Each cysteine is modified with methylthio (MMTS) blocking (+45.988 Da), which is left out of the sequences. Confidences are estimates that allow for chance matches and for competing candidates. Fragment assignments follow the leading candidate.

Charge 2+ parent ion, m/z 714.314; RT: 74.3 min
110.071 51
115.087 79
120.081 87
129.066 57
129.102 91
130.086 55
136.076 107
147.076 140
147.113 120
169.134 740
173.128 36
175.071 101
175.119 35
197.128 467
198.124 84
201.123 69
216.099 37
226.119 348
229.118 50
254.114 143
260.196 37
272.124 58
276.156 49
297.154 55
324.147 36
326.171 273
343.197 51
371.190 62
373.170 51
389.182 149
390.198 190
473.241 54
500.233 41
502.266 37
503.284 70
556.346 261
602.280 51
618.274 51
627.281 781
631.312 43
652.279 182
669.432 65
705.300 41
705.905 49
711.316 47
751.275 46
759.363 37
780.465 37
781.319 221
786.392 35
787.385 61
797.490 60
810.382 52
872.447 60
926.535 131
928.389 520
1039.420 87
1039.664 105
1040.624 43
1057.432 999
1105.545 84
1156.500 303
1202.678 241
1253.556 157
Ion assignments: 147.113 is y1 | 276.156 is y2 | 390.198 is y3 | 503.284 is y4 | 652.279 is y5 | 781.319 is y6 | 928.389 is y7 | 1057.432 is y8 | 1156.500 is y9 | 1253.556 is y10 | 627.281 is y10 2+ | 175.071 is b2 | 272.124 is b3 | 371.190 is b4 | 500.233 is b5 | 129.102 is y1-H2O | 130.086 is y1-NH3 | 373.170 is y3-NH3 | 1039.420 is y8-H2O | 618.274 is y10-H2O 2+ | 254.114 is b3-H2O | 147.076 is a2 | 343.197 is a4 | 169.134 is internal PV-CO | 197.128 is internal PV | 201.123 is internal VE-CO | 229.118 is internal VE | 326.171 is internal PVE | 473.241 is internal PVEF | 602.280 is internal PVEFE | 751.275 is internal PVEFEC | 120.081 is immonium F
Likeliest peptide: SSPVEFECINEK
Chance of being right: 0.99
Chemical formula: C60H94N14O22S2
Intensity explained: 71%
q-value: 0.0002
Order not shown by the fragments: none

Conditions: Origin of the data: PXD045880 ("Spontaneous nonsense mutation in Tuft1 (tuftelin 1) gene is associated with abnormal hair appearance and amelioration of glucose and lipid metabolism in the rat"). The sample was prepared from Rattus norvegicus. The sample: strain: BXH6 recombinant inbred; material: liver; genotype: wild type. enzyme=trypsin. The mass spectrometer used was Orbitrap Exploris 480, with HCD as the fragmentation method.